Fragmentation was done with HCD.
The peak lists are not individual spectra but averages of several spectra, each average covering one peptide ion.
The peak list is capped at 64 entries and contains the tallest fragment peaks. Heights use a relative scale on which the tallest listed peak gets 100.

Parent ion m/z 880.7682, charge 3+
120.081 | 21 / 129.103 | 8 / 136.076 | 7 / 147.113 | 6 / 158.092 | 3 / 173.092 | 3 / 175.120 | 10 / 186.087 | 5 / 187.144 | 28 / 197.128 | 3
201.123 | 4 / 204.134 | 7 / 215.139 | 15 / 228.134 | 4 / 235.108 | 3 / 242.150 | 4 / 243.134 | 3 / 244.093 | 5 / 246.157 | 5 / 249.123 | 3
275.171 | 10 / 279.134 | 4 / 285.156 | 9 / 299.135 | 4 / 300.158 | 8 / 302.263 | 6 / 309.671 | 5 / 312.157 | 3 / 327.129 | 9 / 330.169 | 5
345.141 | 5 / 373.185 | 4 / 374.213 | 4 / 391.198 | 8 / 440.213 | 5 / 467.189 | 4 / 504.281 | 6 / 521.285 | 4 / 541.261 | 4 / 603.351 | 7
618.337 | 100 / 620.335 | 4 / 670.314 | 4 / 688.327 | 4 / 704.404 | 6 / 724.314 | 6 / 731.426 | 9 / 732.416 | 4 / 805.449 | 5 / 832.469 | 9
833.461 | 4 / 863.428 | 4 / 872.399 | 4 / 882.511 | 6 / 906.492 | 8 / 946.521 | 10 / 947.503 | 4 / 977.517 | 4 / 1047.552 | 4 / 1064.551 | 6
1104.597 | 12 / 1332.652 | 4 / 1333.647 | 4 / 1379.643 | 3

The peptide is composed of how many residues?
25 residues in total.

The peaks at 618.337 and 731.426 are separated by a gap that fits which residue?
They sit 113.089 apart, and that matches leucine or isoleucine (L/I) (residue mass 113.084).

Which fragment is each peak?
* 120.081 = imm. F
* 158.092 = y1-NH3
* 173.092 = int. AT
* 175.120 = y1
* 187.144 = a2
* 197.128 = b2-H2O
* 215.139 = b2
* 228.134 = int. LN
* 235.108 = int. FS
* 244.093 = int. DGA
* 246.157 = y2
* 249.123 = int. TF
* 309.671 = y5^2
* 312.157 = b3-H2O
* 330.169 = b3
* 345.141 = int. DGAT
* 373.185 = int. PFQ
* 374.213 = y3
* 440.213 = b5-H2O
* 521.285 = y4
* 541.261 = b6-H2O
* 618.337 = y5
* 688.327 = b7-H2O
* 731.426 = y6
* 832.469 = y7
* 833.461 = y7 isotope
* 946.521 = y8
* 1047.552 = y9
* 1104.597 = y10
* 1332.652 = y12
* 1333.647 = y12 isotope

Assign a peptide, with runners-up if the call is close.
TLDGATFSAETTLNNGTNTIPFQAR
Confidence: near certain

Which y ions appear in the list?
y1, y2, y3, y4, y5, y6, y7, y8, y9, y10 and y12.

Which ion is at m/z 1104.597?
That peak, m/z 1104.597, is y10: the last 10 residues (GTNTIPFQAR), charge 1+.

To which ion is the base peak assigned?
Ion: y5. m/z: 618.337. Corresponds to the last 5 residues (PFQAR), charge 1+.